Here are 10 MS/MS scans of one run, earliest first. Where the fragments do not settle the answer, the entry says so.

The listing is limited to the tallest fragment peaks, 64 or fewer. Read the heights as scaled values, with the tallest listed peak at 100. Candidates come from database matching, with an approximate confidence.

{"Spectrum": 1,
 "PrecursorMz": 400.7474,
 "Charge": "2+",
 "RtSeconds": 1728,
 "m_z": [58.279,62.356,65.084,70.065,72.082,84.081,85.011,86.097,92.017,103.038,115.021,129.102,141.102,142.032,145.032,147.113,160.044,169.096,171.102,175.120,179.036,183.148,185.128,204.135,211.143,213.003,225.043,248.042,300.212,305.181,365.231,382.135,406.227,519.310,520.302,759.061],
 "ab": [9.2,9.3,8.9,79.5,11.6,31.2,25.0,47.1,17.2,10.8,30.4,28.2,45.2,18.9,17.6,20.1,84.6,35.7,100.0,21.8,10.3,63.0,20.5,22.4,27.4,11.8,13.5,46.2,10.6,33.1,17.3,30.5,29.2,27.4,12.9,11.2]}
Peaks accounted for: 147.11 y1 +K, 204.14 y2 +G, 305.18 y3 +T, 406.23 y4 +T, 519.31 y5 +I, 365.23 y7++ +PI, 169.10 b2 +AP, 129.10 y1-H2O, 141.10 a2, 70.07 imm(P), 84.08 imm(K-NH3), 86.10 imm(L/I)
Match: APIITTGK
P(correct): 0.99
Alternatives: none in contention
Calculated monoisotopic mass: 799.4804 Da | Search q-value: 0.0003 | Protein: Pyruvate oxidase (spxB, Q54970) | Protein positions: 233-240

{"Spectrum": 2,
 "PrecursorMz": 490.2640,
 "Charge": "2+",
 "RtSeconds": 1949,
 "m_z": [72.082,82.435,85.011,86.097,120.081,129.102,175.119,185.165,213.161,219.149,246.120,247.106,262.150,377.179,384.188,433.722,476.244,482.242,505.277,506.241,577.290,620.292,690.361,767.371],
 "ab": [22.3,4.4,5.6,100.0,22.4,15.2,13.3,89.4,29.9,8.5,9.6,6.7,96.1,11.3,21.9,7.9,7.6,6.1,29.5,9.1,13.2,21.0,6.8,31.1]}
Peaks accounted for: 175.12 y1 +R, 262.15 y2 +S, 377.18 y3 +D, 505.28 y4 +K, 620.29 y5 +D, 767.37 y6 +F, 384.19 y6++, 433.72 y7++ +V, 213.16 b2 +IV, 185.17 a2, 72.08 imm(V), 86.10 imm(L/I), 120.08 imm(F)
Match: IVFDKDSR
P(correct): 0.99
Alternatives: none in contention
Calculated monoisotopic mass: 978.5134 Da | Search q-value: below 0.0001 | Protein: NADH oxidase (nox, A0A0H2UQZ4) | Protein positions: 391-398

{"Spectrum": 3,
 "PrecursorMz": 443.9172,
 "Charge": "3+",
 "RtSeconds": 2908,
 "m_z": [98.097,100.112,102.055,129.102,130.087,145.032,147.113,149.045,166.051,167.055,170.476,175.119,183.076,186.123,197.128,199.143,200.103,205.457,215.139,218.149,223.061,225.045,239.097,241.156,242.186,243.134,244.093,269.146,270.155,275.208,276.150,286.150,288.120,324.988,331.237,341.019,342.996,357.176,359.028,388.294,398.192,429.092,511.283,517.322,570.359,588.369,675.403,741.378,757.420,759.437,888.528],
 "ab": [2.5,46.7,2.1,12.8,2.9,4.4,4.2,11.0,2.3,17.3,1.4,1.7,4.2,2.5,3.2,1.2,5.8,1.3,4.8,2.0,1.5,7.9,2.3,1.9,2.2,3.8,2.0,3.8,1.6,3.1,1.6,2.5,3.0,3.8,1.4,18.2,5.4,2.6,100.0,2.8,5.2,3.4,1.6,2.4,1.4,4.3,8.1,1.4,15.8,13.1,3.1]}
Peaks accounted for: 147.11 y1 +K, 275.21 y2 +K, 388.29 y3 +L, 588.37 y5 +AE, 675.40 y6 +S, 888.53 y8 +NV, 200.10 b2 +AQ, 129.10 y1-H2O, 130.09 y1-NH3, 570.36 y5-H2O, 183.08 b2-NH3, 102.06 imm(E)
Match: AQLENVSAELKK
P(correct): 0.90
Alternatives: none in contention
Calculated monoisotopic mass: 1328.7300 Da | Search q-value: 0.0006 | Protein: Homoserine dehydrogenase (hom, A0A0H2UQH0) | Protein positions: 402-413

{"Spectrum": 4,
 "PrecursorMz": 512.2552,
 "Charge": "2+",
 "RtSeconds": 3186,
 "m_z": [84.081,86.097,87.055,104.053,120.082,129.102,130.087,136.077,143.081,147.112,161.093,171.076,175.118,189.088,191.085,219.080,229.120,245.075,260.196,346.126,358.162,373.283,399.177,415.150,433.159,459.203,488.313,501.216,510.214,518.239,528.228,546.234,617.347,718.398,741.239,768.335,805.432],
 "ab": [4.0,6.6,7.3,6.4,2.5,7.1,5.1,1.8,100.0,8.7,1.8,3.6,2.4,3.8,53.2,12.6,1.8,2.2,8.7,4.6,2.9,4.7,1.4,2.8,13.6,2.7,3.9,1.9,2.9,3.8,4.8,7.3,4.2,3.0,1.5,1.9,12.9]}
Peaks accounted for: 147.11 y1 +K, 260.20 y2 +L, 373.28 y3 +L, 488.31 y4 +D, 617.35 y5 +E, 718.40 y6 +T, 805.43 y7 +S, 219.08 b2 +SM, 129.10 y1-H2O, 130.09 y1-NH3, 191.09 a2, 161.09 int(ST-CO), 171.08 int(ST-H2O), 189.09 int(ST), 229.12 int(DL), 245.08 int(ED), 346.13 int(TED), 358.16 int(EDL), 433.16 int(STED), 84.08 imm(K-NH3), 86.10 imm(L/I), 104.05 imm(M)
Match: SMSTEDLLK
P(correct): 0.70
Alternatives: SMSTEDIIK [0.30]

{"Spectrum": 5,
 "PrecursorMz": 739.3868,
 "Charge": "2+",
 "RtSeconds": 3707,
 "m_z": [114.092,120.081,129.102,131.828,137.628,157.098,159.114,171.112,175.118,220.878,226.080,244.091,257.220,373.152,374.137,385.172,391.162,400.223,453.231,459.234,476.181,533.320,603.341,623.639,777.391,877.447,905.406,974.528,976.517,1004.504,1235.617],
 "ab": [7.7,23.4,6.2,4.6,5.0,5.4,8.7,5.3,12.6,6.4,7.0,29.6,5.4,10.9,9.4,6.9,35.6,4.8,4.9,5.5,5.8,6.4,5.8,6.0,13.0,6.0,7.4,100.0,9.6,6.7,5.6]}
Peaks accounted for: 175.12 y1 +R, 974.53 y10, 244.09 b2 +QD, 391.16 b3 +F, 226.08 b2-H2O, 373.15 b3-H2O, 374.14 b3-NH3, 171.11 int(GI), 120.08 imm(F)
Match: QDFLPSGTVTGISR
P(correct): 0.90
Alternatives: none in contention
Calculated monoisotopic mass: 1476.7573 Da | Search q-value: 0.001 | Protein: Penicillin-binding protein 1B (pbp1B, A0A0H2URX1) | Protein positions: 323-336

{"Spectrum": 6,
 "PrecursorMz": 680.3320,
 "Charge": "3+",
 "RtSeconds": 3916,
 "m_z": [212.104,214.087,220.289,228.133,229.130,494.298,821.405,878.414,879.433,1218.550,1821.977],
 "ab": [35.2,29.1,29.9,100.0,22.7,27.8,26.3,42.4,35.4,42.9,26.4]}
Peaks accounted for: 494.30 y4, 821.41 y7 +PDD, 878.41 y8 +G, 1218.55 y11 +PNE, 228.13 b2 +VQ, 212.10 int(PN)
Match: VQVVTFM[Oxidation]PNEGPDDLYAK
P(correct): 0.90
Alternatives: none in contention
Calculated monoisotopic mass: 2037.9717 Da | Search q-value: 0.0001 | Protein: PTS system mannose-specific EIIAB component (manL, A0A0H2UN99) | Protein positions: 34-51

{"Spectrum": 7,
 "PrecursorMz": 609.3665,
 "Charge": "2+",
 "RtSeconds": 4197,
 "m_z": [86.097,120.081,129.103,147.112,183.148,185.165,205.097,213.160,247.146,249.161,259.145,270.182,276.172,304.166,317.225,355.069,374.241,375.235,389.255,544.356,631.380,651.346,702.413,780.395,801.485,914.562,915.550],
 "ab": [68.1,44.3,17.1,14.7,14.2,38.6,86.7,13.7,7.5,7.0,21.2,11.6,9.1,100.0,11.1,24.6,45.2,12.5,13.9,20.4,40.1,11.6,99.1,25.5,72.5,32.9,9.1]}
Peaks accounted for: 147.11 y1 +K, 374.24 y4 +GGI, 544.36 y6 +GI, 631.38 y7 +S, 702.41 y8 +A, 801.49 y9 +V, 914.56 y10 +I, 205.10 b2 +FG, 304.17 b3 +V, 129.10 y1-H2O, 276.17 a3, 185.17 int(VI-CO), 213.16 int(VI), 270.18 int(GVI), 86.10 imm(L/I), 120.08 imm(F)
Match: FGVIVASGIGGIK
P(correct): 0.99
Alternatives: none in contention
Calculated monoisotopic mass: 1216.7180 Da | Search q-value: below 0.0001 | Protein: 3-oxoacyl-[acyl-carrier-protein] synthase 2 (fabF, A0A0H2UNK4) | Protein positions: 101-113

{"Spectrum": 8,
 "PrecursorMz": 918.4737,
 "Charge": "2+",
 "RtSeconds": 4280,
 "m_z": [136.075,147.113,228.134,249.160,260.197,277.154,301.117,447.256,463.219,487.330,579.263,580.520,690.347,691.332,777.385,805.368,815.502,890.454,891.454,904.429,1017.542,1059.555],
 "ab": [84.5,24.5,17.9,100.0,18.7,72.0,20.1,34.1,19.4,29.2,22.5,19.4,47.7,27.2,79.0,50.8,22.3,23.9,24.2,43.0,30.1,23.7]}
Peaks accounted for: 147.11 y1 +K, 260.20 y2 +L, 487.33 y4 +LN, 815.50 y7 +NTI, 1059.56 y9 +DE, 277.15 b2 +IY, 777.39 b7, 249.16 a2, 228.13 int(LN), 136.08 imm(Y)
Match: IYASNDLDENTILNLK
P(correct): 0.90
Alternatives: none in contention
Calculated monoisotopic mass: 1834.9313 Da | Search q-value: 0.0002 | Protein: Nicotinate phosphoribosyltransferase (SP_1421, A0A0H2UQS6) | Protein positions: 285-300

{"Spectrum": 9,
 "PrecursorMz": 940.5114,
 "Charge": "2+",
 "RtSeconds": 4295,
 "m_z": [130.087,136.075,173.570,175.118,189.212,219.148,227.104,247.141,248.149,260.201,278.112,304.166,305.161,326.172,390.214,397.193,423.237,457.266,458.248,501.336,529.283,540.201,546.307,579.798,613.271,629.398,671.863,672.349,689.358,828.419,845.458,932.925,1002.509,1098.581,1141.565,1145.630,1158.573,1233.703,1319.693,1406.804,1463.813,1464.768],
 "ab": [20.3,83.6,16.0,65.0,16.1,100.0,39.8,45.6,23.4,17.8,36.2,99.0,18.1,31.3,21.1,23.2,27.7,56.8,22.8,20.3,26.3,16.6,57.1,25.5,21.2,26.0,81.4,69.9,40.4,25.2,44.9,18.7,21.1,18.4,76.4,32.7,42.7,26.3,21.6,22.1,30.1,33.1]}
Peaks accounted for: 260.20 y2 +IK, 501.34 y4 +QL, 629.40 y5 +Q, 1145.63 y11, 1319.69 y13 +SS, 247.14 b2 +FV, 304.17 b3 +G, 130.09 y1-NH3, 219.15 a2
Match: FVGLGSSSGGSTLTQQLIK
P(correct): 0.90
Alternatives: none in contention
Calculated monoisotopic mass: 1879.0051 Da | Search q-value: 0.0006 | Protein: Penicillin-binding protein 1B (pbp1B, A0A0H2URX1) | Protein positions: 168-186
Probably mixed in: GGYFDLAPTDLADNTRR/2 at m/z 941.46, with 175.12 y1, 278.11 b3, 540.20 b5, 546.31 y4, 845.46 y7, 1158.57 y10

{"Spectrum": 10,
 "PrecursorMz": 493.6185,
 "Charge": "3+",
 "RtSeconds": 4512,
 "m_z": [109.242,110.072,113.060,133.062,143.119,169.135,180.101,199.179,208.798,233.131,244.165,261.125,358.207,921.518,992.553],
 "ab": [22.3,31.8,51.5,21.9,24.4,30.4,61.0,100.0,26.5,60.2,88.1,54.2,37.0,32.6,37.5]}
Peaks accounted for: 244.17 y2 +PK, 358.21 y3 +N, 921.52 y8, 992.55 y9 +A, 199.18 a2, 233.13 int(LM[Oxidation]-CO), 261.13 int(LM[Oxidation]), 110.07 imm(H)
Match: ILM[Oxidation]LAAEHILNPK
P(correct): 0.90
Alternatives: none in contention
Calculated monoisotopic mass: 1477.8327 Da | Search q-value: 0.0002 | Protein: DNA-directed RNA polymerase subunit beta' (rpoC, Q97NQ8) | Protein positions: 472-484

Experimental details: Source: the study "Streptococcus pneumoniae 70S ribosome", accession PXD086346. Sample: Streptococcus pneumoniae TIGR4. Proteolytic enzyme: trypsin. MS/MS acquired on Q Exactive HF.